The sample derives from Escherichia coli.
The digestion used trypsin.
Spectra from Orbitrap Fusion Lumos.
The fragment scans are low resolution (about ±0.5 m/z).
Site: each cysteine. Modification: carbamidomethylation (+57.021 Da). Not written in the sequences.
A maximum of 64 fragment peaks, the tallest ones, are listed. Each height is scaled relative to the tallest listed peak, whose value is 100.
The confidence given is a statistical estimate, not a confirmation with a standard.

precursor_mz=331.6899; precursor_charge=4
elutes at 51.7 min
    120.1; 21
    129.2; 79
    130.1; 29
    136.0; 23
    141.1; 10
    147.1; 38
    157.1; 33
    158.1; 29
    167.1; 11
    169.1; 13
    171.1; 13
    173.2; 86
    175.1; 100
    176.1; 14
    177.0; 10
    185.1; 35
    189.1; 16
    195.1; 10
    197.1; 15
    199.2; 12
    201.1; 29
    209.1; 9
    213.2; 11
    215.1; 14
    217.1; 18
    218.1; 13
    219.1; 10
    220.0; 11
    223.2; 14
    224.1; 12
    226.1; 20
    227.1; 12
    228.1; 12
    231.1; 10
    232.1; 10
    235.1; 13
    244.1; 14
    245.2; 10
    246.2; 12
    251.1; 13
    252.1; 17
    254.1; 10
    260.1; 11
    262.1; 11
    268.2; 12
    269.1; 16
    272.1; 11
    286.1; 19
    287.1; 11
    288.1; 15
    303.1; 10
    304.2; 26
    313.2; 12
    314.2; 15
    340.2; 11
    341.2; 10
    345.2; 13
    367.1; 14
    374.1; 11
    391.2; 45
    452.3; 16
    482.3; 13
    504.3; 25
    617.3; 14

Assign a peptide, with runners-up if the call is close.
VKLDNHLISER
Confidence: firm
Competing matches: none found

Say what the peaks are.
175.1 is y1 | 391.2 is y3 | 157.1 is y1-H2O | 304.2 is y2 | 504.3 is y4 | 617.3 is y5 | 228.1 is b2 | 374.1 is y3-NH3

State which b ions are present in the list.
b2.

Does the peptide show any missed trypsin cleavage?
missed=1; after K2.

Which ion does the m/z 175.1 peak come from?
The peak at m/z 175.1 is y1: the last residue (R), charge 1+.

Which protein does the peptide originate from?
L-Ala-D/L-Glu epimerase (ycjG, P51981), residues 150 to 160.